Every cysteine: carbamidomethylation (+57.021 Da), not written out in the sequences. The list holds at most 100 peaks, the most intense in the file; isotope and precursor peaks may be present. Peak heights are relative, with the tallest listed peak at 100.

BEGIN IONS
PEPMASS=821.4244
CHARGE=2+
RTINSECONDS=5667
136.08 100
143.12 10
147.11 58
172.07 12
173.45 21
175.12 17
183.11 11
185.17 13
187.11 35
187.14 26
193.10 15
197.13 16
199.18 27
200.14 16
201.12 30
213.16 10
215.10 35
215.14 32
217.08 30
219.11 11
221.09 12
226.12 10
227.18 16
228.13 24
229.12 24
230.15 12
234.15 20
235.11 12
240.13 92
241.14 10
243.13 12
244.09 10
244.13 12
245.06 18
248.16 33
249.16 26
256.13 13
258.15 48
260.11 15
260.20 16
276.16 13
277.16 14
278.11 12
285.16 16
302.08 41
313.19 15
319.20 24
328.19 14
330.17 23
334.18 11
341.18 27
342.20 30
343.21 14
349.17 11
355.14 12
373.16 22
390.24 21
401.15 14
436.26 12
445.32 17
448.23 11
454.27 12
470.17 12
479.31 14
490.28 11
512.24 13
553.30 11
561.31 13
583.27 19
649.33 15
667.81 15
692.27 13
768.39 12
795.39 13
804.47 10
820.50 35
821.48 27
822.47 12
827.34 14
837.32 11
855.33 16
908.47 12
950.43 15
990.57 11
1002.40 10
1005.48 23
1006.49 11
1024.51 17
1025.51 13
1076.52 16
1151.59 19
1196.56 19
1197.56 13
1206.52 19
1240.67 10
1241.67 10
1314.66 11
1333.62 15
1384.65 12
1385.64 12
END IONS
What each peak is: imm. Y = 136.08 | y1 = 147.11 | y2-H2O = 258.15 | b2 = 215.10 | a2 = 187.11 | y9 = 1151.59 | b3 = 328.19 | y6 = 795.39 | y2 = 276.16 | y7 = 908.47 | y10 = 1314.66
Possible identities: {"DVIYDKIENYIEK": 0.99}
Modified residues: none; Formula: C75H116N16O25; Calculated monoisotopic mass: 1640.8298 Da; Error: +2.7 ppm; Share of listed intensity explained: 19%; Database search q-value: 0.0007; Protein: Tetratricopeptide repeat protein (HMPREF0397_0379, D5RAZ4); Residues: 250-262; Precursor neutral mass: 1640.834 Da; Residues whose order the peaks leave open: D1-V2, D5-K6, E8-I11

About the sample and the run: The analysed material came from Fusobacterium nucleatum subsp. nucleatum ATCC 23726. Conditions of this sample: strain: ATCC 23726; material: cells; genome: NZ_CP028109.1. The digestion used trypsin. MS/MS on Orbitrap Fusion, fragmentation by HCD.